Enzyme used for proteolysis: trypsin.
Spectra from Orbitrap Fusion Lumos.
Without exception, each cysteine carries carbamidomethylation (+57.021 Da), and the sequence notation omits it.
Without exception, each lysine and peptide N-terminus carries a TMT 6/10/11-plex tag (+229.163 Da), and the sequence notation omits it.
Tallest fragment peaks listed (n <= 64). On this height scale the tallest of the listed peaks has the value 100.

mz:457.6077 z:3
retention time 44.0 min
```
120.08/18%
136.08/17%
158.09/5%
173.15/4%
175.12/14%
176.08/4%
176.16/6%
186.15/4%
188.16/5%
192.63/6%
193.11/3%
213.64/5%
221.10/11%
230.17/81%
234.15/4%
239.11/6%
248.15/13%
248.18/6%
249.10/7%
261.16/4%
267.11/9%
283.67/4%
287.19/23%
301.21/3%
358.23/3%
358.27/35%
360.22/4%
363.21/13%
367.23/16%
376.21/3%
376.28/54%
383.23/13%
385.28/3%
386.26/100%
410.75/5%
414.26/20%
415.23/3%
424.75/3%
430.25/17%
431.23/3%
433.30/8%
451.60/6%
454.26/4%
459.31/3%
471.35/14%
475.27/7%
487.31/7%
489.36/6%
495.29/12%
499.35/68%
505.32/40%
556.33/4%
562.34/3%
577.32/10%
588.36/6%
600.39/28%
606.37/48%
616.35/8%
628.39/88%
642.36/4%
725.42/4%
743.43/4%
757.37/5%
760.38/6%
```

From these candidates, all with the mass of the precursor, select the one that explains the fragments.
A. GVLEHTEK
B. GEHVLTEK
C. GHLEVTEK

A, namely GVLEHTEK.

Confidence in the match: near certain
Peak assignments:
221.10 HT-H2O internal
230.17 whole tag
239.11 HT internal
249.10 EH-H2O internal
267.11 EH internal
287.19 b1
358.27 a2
363.21 y4-H2O++
376.28 y1
383.23 b5++
386.26 b2
424.75 b6-H2O++
451.60 p-H2O+++
471.35 a3
487.31 y2-H2O
499.35 b3
505.32 y2
588.36 y3-H2O
600.39 a4
606.37 y3
628.39 b4
725.42 y4-H2O
743.43 y4